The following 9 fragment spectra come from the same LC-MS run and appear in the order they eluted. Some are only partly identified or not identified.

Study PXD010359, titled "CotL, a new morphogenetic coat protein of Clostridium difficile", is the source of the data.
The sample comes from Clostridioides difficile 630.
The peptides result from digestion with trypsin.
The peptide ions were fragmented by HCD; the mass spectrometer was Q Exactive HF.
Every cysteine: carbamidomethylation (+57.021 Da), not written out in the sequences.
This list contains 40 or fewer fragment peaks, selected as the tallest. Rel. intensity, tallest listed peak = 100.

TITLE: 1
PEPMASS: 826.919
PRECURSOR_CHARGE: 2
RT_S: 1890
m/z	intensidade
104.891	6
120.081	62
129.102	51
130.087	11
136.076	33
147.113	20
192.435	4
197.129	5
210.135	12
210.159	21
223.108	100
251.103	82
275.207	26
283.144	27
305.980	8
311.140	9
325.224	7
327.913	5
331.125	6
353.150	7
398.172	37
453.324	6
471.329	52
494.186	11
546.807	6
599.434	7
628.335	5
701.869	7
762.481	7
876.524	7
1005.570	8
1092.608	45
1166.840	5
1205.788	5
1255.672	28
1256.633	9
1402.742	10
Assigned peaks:
120.081,immonium F
129.102,y1-H2O
130.087,y1-NH3
136.076,immonium Y
147.113,y1
197.129,internal PV
223.108,a2
251.103,b2
275.207,y2
283.144,internal YF-CO
311.140,internal YF
325.224,internal KPV
331.125,internal SEN
398.172,b3
471.329,y4
494.186,internal YSEN
546.807,y9(2+)
599.434,y5
628.335,y10(2+)
701.869,y11(2+)
762.481,y6
876.524,y7
1005.570,y8
1092.608,y9
1255.672,y10
1402.742,y11
Match: SYFYSENYKPVKK
P(correct): 0.99

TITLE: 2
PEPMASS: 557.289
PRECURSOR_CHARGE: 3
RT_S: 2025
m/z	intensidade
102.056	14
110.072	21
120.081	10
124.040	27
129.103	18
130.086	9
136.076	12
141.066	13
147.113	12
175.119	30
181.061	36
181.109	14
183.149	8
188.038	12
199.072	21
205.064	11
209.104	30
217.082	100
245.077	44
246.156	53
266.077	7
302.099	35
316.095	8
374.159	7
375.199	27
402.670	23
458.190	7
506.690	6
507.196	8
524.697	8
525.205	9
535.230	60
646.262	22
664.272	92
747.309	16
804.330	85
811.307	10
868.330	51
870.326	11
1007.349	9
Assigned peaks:
102.056,immonium E
110.072,immonium H
129.103,y1-H2O
130.086,y1-NH3
136.076,immonium Y
147.113,y1
181.109,a2
209.104,b2
Match: HAPIKDADEAYNVVK
P(correct): 0.60
Could also be: another sequence or form 0.40

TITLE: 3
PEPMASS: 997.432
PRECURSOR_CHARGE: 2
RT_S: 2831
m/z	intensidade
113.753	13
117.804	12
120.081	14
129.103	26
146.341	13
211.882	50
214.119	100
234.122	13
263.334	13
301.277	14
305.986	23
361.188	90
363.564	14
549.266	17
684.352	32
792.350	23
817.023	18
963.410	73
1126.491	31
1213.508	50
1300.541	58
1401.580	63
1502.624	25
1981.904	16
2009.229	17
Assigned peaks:
120.081,immonium F
214.119,b2
361.188,b3
549.266,y5
792.350,y7
963.410,y9
1126.491,y10
1213.508,y11
1300.541,y12
1401.580,y13
1502.624,y14
Match: VNFMTTSSYGNNEESTGR
P(correct): 0.99

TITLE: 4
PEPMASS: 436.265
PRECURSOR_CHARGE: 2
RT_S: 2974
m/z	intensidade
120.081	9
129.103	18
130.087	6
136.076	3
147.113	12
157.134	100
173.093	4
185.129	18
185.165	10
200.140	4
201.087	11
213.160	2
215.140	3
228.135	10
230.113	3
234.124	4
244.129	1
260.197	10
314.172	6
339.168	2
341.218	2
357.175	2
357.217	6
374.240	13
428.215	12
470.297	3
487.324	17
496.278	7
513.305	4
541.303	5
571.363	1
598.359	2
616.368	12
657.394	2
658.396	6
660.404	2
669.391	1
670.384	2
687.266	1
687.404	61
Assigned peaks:
129.103,y1-H2O
130.087,y1-NH3
147.113,y1
157.134,a2
173.093,internal AE-CO
185.129,b2
200.140,internal LN-CO
201.087,internal AE
228.135,internal LN
260.197,y2
314.172,internal IAE
339.168,internal ELN-H2O
341.218,internal LNL
357.175,internal ELN
357.217,y3-NH3
374.240,y3
428.215,internal AELN
470.297,y4-NH3
487.324,y4
598.359,y5-H2O
616.368,y5
669.391,y6-H2O
670.384,y6-NH3
687.404,y6
Match: AIAELNLK
P(correct): 0.99

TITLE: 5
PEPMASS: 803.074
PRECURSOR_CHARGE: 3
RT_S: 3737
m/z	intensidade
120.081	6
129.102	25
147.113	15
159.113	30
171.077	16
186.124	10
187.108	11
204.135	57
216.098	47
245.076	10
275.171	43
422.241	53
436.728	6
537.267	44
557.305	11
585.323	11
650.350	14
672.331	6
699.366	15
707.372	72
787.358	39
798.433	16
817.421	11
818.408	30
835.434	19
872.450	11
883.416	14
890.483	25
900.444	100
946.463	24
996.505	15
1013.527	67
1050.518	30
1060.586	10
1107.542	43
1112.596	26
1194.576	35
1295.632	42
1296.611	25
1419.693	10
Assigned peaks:
120.081,immonium F
129.102,y1-H2O
147.113,y1
186.124,y2-H2O
187.108,y2-NH3
204.135,y2
216.098,b2
275.171,y3
422.241,y4
537.267,y5
557.305,b5
650.350,y6
672.331,b6
707.372,y7
787.358,b7
817.421,y8-H2O
818.408,y8-NH3
835.434,y8
872.450,a8
883.416,b8-NH3
900.444,b8
946.463,y9-NH3
996.505,b9-NH3
1013.527,b9
1050.518,y10
1107.542,y11
1112.596,b10
1194.576,y12
1295.632,y13
Match: TNVNKDDILVTSGSQQGLDFAGK
P(correct): 0.99

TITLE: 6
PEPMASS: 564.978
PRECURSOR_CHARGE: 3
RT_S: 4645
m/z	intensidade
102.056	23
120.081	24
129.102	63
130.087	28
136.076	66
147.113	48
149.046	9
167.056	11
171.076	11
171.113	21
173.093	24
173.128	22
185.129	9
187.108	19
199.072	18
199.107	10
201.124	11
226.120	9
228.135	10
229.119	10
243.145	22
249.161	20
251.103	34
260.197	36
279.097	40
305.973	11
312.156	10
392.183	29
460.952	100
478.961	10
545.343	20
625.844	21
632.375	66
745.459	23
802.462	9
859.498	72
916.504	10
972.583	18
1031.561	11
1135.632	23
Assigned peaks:
102.056,a1
129.102,y1-H2O
130.087,y1-NH3
136.076,immonium Y
147.113,y1
173.128,internal SI-CO
199.072,b2-H2O
201.124,internal SI
228.135,internal IN
229.119,internal ID
243.145,internal NK
251.103,internal DY-CO
279.097,internal DY
312.156,b3-H2O
392.183,internal IDY
545.343,y5
625.844,y11(2+)
632.375,y6
745.459,y7
859.498,y8
972.583,y9
1135.632,y10
Match: ESIIDYINISGVNKK
P(correct): 0.99

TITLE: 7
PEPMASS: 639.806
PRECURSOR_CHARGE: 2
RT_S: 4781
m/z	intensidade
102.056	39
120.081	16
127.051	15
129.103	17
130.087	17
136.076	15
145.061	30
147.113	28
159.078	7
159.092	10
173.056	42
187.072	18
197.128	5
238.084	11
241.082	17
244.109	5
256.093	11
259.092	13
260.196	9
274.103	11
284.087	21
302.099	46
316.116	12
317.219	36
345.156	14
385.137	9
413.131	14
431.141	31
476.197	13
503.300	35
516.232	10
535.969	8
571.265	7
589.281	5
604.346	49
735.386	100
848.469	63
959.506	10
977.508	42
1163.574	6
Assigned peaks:
102.056,immonium E
129.103,y1-H2O
130.087,y1-NH3
145.061,a2
147.113,y1
159.078,internal GE-CO
159.092,immonium W
173.056,b2
187.072,internal GE
241.082,internal EE-H2O
244.109,internal WG
259.092,internal EE
260.196,y2
274.103,a3
284.087,b3-H2O
302.099,b3
316.116,internal GEE
317.219,y3
345.156,internal TWG
413.131,b4-H2O
431.141,b4
476.197,internal MTWG
503.300,y4
604.346,y5
735.386,y6
848.469,y7
959.506,y8-H2O
977.508,y8
1163.574,y10
Match: DGEEIMTWGIK
P(correct): 0.99

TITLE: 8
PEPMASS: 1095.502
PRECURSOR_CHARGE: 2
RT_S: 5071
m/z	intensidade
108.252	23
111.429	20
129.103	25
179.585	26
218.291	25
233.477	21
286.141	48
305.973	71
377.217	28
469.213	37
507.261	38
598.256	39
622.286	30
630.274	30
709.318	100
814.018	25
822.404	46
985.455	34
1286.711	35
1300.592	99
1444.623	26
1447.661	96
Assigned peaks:
129.103,y1-H2O
507.261,y4
622.286,y5
630.274,b6
709.318,y6
822.404,y7
985.455,y8
1300.592,y11
1447.661,y12
Match: ADLENSIFNNSYLSDCSLK
P(correct): 0.90

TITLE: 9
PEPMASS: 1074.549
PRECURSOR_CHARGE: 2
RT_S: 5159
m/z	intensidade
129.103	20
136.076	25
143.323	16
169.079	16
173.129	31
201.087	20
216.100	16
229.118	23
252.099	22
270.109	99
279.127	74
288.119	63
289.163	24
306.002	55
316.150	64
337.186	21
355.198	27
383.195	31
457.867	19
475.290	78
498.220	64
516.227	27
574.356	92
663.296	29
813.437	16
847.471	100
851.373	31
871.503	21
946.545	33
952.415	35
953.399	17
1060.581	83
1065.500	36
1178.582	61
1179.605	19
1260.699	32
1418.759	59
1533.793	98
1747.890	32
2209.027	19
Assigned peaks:
129.103,y1-H2O
201.087,b2
216.100,internal NT
229.118,internal ID
270.109,b3-H2O
288.119,b3
316.150,internal SID
383.195,b4-H2O
475.290,y4
498.220,b5-H2O
516.227,b5
574.356,y5
847.471,y7
946.545,y8
1060.581,y9
1260.699,y11
1418.759,y13
1533.793,y14
1747.890,y16
Match: EASIDVDGTTVNVCIVNTLK
P(correct): 0.99